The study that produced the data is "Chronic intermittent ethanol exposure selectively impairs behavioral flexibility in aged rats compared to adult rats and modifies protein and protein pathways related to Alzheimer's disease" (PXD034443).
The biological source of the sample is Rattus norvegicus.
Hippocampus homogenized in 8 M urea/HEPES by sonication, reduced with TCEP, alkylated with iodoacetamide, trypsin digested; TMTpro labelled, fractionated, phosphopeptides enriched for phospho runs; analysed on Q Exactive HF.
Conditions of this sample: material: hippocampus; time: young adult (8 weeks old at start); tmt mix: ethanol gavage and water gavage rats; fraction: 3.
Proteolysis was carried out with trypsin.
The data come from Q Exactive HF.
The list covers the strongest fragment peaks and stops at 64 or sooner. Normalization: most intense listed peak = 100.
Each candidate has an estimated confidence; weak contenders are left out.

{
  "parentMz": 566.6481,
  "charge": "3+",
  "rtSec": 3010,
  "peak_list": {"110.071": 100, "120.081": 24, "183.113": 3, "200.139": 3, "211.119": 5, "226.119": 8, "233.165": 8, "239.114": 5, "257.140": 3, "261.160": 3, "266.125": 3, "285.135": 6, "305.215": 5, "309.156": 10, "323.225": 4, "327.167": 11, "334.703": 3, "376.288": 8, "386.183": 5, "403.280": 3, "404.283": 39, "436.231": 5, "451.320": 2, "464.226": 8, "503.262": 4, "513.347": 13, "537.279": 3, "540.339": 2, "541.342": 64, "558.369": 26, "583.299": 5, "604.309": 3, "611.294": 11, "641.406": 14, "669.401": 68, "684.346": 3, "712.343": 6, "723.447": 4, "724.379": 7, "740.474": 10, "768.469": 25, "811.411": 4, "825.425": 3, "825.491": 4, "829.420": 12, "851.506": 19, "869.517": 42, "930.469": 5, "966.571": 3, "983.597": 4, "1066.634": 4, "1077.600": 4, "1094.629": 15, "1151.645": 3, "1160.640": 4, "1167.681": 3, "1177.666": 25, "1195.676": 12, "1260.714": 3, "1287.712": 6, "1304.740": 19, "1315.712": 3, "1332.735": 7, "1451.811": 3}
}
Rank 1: [+304.2071]-VHQVTPQTHFIS (99%)
Elemental formula: C71[13C]7H121N19[15N]2O21; Theoretical neutral mass: 1696.9221 Da; Precursor mass error: +0.2 ppm; Explained intensity: 86%; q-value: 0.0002; Measured neutral mass: 1696.922 Da; Order not shown by the fragments: F10-S12
Annotation: imm. H (110.071), imm. F (120.081), internal-TH-CO (211.119), internal-PQ (226.119), internal-FI-CO (233.165), internal-TH (239.114), internal-HF-CO (257.140), internal-FI (261.160), internal-HQ (266.125), internal-HF (285.135), tag ion (305.215), internal-TPQ-H2O (309.156), internal-TPQ (327.167), a1 (376.288), internal-THF (386.183), b1 (404.283), internal-PQTH (464.226), y4 (503.262), a2 (513.347), b2 (541.342), y5 (604.309), internal-PQTHF (611.294), a3 (641.406), b3 (669.401), internal-PQTHFI (724.379), a4 (740.474), b4 (768.469), y7-H2O (811.411), y7 (829.420), b5-H2O (851.506), b5 (869.517), y8 (930.469), b6 (966.571), a7 (1066.634), b7-NH3 (1077.600), b7 (1094.629), a8 (1167.681), b8-H2O (1177.666), b8 (1195.676), a9 (1304.740), b9-NH3 (1315.712), b9 (1332.735)